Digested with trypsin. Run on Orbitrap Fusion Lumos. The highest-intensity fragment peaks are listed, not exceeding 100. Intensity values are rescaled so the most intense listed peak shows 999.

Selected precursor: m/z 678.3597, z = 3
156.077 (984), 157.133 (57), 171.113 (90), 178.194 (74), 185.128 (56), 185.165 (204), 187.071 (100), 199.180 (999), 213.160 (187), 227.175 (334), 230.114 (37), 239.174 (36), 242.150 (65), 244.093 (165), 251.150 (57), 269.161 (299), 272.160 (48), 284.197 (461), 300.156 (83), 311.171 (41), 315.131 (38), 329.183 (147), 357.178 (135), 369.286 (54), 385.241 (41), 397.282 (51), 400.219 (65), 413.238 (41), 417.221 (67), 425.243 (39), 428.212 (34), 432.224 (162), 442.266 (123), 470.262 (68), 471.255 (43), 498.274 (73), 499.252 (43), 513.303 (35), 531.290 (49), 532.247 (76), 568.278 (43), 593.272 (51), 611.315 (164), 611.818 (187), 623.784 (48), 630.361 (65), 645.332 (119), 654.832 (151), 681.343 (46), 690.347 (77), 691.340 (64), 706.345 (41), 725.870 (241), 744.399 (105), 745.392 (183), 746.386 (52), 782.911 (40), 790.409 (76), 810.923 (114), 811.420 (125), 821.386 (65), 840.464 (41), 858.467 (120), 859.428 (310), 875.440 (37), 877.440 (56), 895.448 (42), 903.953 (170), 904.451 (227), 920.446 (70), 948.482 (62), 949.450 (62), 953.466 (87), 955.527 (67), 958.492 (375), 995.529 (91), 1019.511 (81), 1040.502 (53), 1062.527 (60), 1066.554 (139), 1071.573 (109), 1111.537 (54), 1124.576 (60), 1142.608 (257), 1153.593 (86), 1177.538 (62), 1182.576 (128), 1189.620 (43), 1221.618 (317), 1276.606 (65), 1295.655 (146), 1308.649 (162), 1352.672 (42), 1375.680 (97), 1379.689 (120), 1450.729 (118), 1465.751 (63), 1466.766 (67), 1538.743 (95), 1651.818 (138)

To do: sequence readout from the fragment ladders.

Precursor neutral mass is 2032.057 Da (m/z 678.3597, charge state 3+).

y series, C-terminal end first, starting from the mass of water plus a proton (19.018):
y1 156.077: +137.059 = H
y2 269.161: +113.084 = L/I
y3 432.224: +163.063 = Y
y4 531.290: +99.066 = V
y5 630.361: +99.071 = V
y6 745.392: +115.031 = D
y7 858.467: +113.075 = L/I
y8 995.529: +137.062 = H
y9 1124.576: +129.047 = E
y10 1221.618: +97.042 = P
y11 1308.649: +87.031 = S
y12 1379.689: +71.040 = A
y13 1450.729: +71.040 = A
Final y -> MH+: 582.34 = residues left unassigned

b series read N-terminus first; origin at a proton (1.007):
b2 227.175: +226.168 = a mass that would fit L/I + L/I
b3 284.197: +57.022 = G
b4 413.238: +129.041 = E
b5 470.262: +57.024 = G

b 470.262 plus y 1450.729 differs from the neutral mass plus two protons by 113.08 = L/I

Reading, N- to C-terminus: [226.168]GEGLAASPEHLDVVYLH (unresolved stretches are given as masses). L = Leu or Ile.

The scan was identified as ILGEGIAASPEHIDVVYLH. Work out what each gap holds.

226.168: IL, 226.168 by calculation
Calculated mass 2032.063 Da; observed 2032.057 Da.

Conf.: 0.99
Fragment ions: 156.077 -> y1, 157.133 -> IA-CO internal, 171.113 -> LG internal, 185.128 -> IA internal, 187.071 -> GE internal, 199.180 -> a2, 227.175 -> b2, 230.114 -> AAS internal, 242.150 -> GIA internal, 244.093 -> GEG internal, 251.150 -> y2-H2O, 269.161 -> y2, 284.197 -> b3, 300.156 -> LGE internal, 357.178 -> LGEG internal, 385.241 -> a4, 413.238 -> b4, 432.224 -> y3, 442.266 -> a5, 470.262 -> b5, 498.274 -> y8^2+, 531.290 -> y4, 611.315 -> y10^2+, 611.818 -> y10^2+ isotope, 630.361 -> y5, 654.832 -> y11^2+, 681.343 -> y12-H2O^2+, 690.347 -> y12^2+, 691.340 -> PEHIDV internal, 725.870 -> y13^2+, 745.392 -> y6, 810.923 -> y15^2+, 811.420 -> y15^2+ isotope, 840.464 -> y7-H2O, 858.467 -> y7, 875.440 -> y16^2+, 903.953 -> y17^2+, 904.451 -> y17^2+ isotope, 995.529 -> y8, 1124.576 -> y9, 1221.618 -> y10, 1308.649 -> y11, 1379.689 -> y12, 1450.729 -> y13